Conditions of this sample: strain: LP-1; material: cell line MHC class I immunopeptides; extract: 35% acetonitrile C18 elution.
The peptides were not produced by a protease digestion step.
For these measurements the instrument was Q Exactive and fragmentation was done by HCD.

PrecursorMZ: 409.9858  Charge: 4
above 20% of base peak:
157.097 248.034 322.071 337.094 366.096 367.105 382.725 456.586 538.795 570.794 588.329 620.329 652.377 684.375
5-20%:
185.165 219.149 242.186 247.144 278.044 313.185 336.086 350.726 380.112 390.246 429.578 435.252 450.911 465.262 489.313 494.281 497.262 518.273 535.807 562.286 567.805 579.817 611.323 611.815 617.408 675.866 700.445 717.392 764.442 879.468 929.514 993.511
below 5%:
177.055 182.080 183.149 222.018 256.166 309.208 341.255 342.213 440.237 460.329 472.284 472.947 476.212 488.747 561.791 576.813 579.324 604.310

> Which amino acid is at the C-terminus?
S, serine.

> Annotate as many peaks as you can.
390.25 is y3 +RKS | 489.31 is y4 +V | 617.41 is y5 +K | 309.21 is y5 2+ | 764.44 is y6 +M(+15.99) | 382.73 is y6 2+ | 879.47 is y7 +D | 440.24 is y7 2+ | 993.51 is y8 +N | 497.26 is y8 2+ | 570.79 is y9 2+ +F | 620.33 is y10 2+ +V | 684.38 is y11 2+ +K | 456.59 is y11 3+ | 494.28 is y12 3+ +I | 157.10 is b2 +GV | 472.28 is y4-NH3 | 700.45 is y6-CH4SO | 350.73 is y6-CH4SO 2+ | 929.51 is y8-CH4SO | 465.26 is y8-CH4SO 2+ | 488.75 is y8-NH3 2+ | 538.80 is y9-CH4SO 2+ | 561.79 is y9-H2O 2+ | 562.29 is y9-NH3 2+ | 588.33 is y10-CH4SO 2+ | 611.32 is y10-H2O 2+ | 611.82 is y10-NH3 2+ | 652.38 is y11-CH4SO 2+ | 675.87 is y11-NH3 2+ | 242.19 is a3 | 219.15 is internal VF-CO | 247.14 is internal VF | 341.26 is internal VIK | 476.21 is internal VFND

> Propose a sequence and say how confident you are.
GVIKVFNDM(+15.99)KVRKS
ID confidence: confident, 99%

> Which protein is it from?
Cofilin-1 (CFL1, P23528), residues 10 to 23.

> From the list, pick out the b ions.
b2.

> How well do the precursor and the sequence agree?
Using the theoretical m/z of 409.9855, one obtains an error of +0.6 ppm.